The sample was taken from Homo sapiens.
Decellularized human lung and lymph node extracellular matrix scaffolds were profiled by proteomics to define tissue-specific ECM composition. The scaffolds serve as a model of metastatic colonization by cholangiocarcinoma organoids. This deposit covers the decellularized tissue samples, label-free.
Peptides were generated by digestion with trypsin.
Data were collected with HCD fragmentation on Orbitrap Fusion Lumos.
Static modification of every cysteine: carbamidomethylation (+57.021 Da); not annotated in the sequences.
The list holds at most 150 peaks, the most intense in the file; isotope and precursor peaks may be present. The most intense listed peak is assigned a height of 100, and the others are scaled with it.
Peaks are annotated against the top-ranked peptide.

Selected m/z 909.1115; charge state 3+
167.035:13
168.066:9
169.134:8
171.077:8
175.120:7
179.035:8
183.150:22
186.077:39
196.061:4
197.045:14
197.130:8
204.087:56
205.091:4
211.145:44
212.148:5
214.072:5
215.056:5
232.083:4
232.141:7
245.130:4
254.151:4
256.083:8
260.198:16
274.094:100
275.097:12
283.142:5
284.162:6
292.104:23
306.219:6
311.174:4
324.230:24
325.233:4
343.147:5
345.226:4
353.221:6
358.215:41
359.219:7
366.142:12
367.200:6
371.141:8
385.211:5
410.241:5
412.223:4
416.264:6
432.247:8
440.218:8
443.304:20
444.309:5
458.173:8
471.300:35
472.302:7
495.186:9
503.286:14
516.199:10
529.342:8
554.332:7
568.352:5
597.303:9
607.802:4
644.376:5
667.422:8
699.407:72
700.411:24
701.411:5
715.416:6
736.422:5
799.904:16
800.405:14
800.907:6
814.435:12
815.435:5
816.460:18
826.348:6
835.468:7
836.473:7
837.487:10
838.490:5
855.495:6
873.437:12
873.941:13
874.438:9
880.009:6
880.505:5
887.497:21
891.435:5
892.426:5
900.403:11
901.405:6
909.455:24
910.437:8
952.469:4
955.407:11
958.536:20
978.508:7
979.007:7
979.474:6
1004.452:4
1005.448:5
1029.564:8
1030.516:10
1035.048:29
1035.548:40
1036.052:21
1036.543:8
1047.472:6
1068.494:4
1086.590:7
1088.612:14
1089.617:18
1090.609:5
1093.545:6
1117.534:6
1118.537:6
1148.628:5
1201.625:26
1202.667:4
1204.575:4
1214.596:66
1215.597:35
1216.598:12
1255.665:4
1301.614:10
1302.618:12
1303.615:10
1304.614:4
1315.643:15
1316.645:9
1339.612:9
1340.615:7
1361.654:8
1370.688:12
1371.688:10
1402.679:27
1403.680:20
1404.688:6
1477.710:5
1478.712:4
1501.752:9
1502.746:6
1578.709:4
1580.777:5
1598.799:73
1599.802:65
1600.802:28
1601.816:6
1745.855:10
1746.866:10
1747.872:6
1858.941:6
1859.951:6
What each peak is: oxonium HexNAc-2H2O 168.066, PV-CO internal 169.134, a_2 183.150, oxonium HexNAc-H2O 186.077, PV internal 197.130, oxonium HexNAc 204.087, oxonium HexNAc+i 205.091, b_2 211.145, b_2+i 212.148, FP internal 245.130, y_2 260.198, oxonium NeuAc-H2O 274.094, oxonium NeuAc-H2O+i 275.097, PVS internal 284.162, oxonium NeuAc 292.104, b_3-H2O 306.219, b_3 324.230, b_3+i 325.233, PIF internal 358.215, PIF internal+i 359.219, oxonium HexHexNAc 366.142, PVST internal 385.211, y_4 432.247, PVAGD internal 440.218, a_4 443.304, a_4+i 444.309, b_4 471.300, b_4+i 472.302, y_5 503.286, PSSED internal 516.199, b_5 568.352, b_6 667.422, y_7 699.407, y_7+i 700.411, y_7+2i 701.411, y_16^2 799.904, y_16^2+i 800.405, y_16^2+2i 800.907, y_8 814.435, y_8+i 815.435, b_8-H2O 837.487, b_8-H2O+i 838.490, b_8 855.495, y_17^2 873.437, y_17^2+i 873.941, y_17^2+2i 874.438, y_19^2 978.508, y_19^2+i 979.007, y_10 1030.516, Y0^2 1035.048, Y0^2+i 1035.548, Y0^2+2i 1036.052, y_11 1117.534, y_11+i 1118.537, y_12 1214.596, y_12+i 1215.597, y_12+2i 1216.598, b_12 1255.665, y_13 1315.643, y_13+i 1316.645, b_13 1370.688, b_13+i 1371.688, y_14 1402.679, y_14+i 1403.680, y_14+2i 1404.688, y_15 1501.752, y_15+i 1502.746, y_16-H2O 1580.777, y_16 1598.799, y_16+i 1599.802, y_16+2i 1600.802, y_16+3i 1601.816, y_17 1745.855, y_17+i 1746.866, y_17+2i 1747.872, y_18 1858.941, y_18+i 1859.951
Candidate peptides:
- IPIFPVSTPSSEDPVAGDIK, carrying O-linked sugar of composition HexNAc1Hex1NeuAc1 (+656.228 Da) at an undetermined site (prob. 90%)
Neutral mass: 2724.313 Da